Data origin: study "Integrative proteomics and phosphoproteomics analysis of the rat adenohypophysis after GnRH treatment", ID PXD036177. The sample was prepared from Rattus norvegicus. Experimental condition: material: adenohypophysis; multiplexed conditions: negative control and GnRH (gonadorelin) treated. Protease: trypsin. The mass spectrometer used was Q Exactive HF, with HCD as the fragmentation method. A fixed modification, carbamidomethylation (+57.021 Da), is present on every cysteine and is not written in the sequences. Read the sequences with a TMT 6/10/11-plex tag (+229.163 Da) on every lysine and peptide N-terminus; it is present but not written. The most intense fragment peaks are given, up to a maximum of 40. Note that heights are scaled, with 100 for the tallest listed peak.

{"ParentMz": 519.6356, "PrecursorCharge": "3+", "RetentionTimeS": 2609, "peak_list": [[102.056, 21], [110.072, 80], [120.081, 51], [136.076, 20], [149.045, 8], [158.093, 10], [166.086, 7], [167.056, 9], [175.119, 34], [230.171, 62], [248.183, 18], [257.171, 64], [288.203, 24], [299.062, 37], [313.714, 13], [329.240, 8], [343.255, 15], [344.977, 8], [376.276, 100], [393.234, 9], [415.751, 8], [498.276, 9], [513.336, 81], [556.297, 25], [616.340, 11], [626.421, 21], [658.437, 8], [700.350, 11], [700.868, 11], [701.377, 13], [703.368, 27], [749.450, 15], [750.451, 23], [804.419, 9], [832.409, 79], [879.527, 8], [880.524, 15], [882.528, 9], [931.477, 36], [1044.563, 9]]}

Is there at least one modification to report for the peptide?
Nope.

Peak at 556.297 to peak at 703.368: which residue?
The gap is 147.071, which matches phenylalanine (F), residue mass 147.068.

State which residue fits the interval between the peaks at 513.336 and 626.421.
The observed gap, 113.085, agrees with the residue mass of leucine or isoleucine (L/I), 113.084.

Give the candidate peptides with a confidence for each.
#1 YYFEVLHK (99%)

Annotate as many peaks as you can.
376.276,y1 +K
513.336,y2 +H
257.171,y2²⁺
626.421,y3 +L
313.714,y3²⁺
393.234,b1 +Y
556.297,b2 +Y
703.368,b3 +F
832.409,b4 +E
931.477,b5 +V
1044.563,b6 +L
804.419,a4
102.056,imm E
110.072,imm H
120.081,imm F
136.076,imm Y
230.171,cleaved tag

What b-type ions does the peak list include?
b1, b2, b3, b4, b5 and b6.